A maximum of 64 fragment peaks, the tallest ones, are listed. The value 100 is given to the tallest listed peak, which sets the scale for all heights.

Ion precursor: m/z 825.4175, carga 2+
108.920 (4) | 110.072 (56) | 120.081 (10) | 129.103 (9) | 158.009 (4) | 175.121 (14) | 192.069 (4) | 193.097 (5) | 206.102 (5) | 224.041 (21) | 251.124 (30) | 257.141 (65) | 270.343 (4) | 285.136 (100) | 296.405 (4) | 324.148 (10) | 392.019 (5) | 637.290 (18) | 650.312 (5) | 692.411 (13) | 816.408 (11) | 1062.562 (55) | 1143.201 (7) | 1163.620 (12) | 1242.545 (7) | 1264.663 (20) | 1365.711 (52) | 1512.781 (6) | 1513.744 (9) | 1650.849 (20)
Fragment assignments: y1+ +R at 175.121 | y5+ at 692.411 | y9+ at 1062.562 | y10+ +T at 1163.620 | y11+ +T at 1264.663 | y12+ +T at 1365.711 | y13+ +F at 1512.781 | b2+ +HF at 285.136 | a2+ at 257.141 | prec-H2O++ at 816.408 | imm H at 110.072 | imm F at 120.081
Top hit: HFTTTPTGDILYQR
Confidence: secure
Alternative assignments: none found
Chemical formula: C74H112N20O23 | Monoisotopic mass: 1648.8209 Da | Precursor error: -0.3 ppm | Explained intensity: 71% | Backbone bonds with an ion: 7 of 13 | Protein: HTH-type transcriptional regulator CysL (cysL, P39647) | Protein's organism: Bacillus subtilis | Measured neutral mass: 1648.820 Da | Order not shown by the fragments: P6-D9, I10-Q13

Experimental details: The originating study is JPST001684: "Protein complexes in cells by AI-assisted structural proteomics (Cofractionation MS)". In terms of species, the sample is from Bacillus subtilis subsp. subtilis str. 168. Proteolytic enzyme: trypsin. Measurements were performed with Q Exactive as the instrument.